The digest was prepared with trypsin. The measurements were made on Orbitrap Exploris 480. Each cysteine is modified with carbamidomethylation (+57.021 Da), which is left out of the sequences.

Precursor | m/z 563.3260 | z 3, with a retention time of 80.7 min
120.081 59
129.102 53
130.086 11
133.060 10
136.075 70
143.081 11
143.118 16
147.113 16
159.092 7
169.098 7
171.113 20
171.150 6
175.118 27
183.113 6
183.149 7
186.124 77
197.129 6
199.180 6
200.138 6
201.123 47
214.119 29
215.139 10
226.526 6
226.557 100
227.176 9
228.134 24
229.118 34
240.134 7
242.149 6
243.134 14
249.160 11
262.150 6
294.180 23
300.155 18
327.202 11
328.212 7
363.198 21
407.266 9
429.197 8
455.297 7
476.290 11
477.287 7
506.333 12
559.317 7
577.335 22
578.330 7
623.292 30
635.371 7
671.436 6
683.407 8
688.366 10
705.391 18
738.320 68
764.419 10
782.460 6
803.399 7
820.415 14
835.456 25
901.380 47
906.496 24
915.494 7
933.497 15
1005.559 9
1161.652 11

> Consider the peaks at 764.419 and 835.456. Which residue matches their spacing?
The observed gap, 71.037, agrees with the residue mass of alanine (A), 71.037.

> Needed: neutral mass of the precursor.
1686.956 Da, i.e. (m/z − 1.00728) × 3.

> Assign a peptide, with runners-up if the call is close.
- VEIGKGVVAAEEVLFK 99%

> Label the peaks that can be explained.
120.081 [immonium F] | 129.102 [y1-H2O] | 130.086 [y1-NH3] | 147.113 [y1] | 201.123 [a2] | 229.118 [b2] | 242.149 [internal VAA] | 294.180 [y2] | 300.155 [internal EIG] | 327.202 [internal GVVA] | 407.266 [y3] | 429.197 [internal AEEV] | 506.333 [y4] | 635.371 [y5] | 683.407 [b7] | 764.419 [y6] | 835.456 [y7] | 906.496 [y8] | 1005.559 [y9] | 1161.652 [y11]

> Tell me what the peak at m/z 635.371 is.
The signal at m/z 635.371 is annotated y5: the last 5 residues (EVLFK), charge 1+.

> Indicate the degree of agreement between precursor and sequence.
theoretical_mz=563.3258; error=+0.3 ppm.